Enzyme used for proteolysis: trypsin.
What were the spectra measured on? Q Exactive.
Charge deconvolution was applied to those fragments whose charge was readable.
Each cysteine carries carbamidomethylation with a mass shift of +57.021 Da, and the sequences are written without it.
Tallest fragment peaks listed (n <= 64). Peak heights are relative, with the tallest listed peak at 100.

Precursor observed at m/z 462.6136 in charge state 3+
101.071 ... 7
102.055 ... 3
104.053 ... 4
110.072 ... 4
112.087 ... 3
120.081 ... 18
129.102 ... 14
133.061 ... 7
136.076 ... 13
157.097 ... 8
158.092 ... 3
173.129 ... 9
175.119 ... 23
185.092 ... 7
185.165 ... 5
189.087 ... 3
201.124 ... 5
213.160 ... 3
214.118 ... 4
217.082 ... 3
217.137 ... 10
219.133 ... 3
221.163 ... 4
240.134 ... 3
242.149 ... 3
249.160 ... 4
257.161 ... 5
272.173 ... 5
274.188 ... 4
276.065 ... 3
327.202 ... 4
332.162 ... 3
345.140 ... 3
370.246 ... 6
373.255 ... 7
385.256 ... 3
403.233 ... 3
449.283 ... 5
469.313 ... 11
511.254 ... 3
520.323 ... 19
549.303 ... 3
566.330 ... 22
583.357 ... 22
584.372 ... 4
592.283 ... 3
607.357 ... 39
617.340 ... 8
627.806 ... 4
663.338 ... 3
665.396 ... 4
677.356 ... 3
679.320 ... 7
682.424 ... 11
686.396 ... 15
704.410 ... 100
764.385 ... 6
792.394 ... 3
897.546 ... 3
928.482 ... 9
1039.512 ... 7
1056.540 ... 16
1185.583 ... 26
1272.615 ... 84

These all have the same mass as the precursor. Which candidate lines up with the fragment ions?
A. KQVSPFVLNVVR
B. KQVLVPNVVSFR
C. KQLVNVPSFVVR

Pick C, KQLVNVPSFVVR.

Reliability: almost certain, 99%
Peak labels: [(175.119, "y1"), (274.188, "y2"), (373.255, "y3"), (520.323, "y4"), (607.357, "y5"), (704.410, "y6"), (257.161, "b2"), (370.246, "b3"), (469.313, "b4"), (583.357, "b5"), (682.424, "b6"), (158.092, "y1-NH3"), (686.396, "y6-H2O"), (240.134, "b2-NH3"), (120.081, "b2-H2O^2+"), (566.330, "b5-NH3"), (665.396, "b6-NH3"), (157.097, "int(PS-CO)"), (185.092, "int(PS)"), (185.165, "int(LV-CO)"), (213.160, "int(LV)"), (214.118, "int(VN)"), (242.149, "int(QL)"), (327.202, "int(LVN)"), (332.162, "int(PSF)"), (101.071, "imm. Q"), (112.087, "imm. R-NH3")]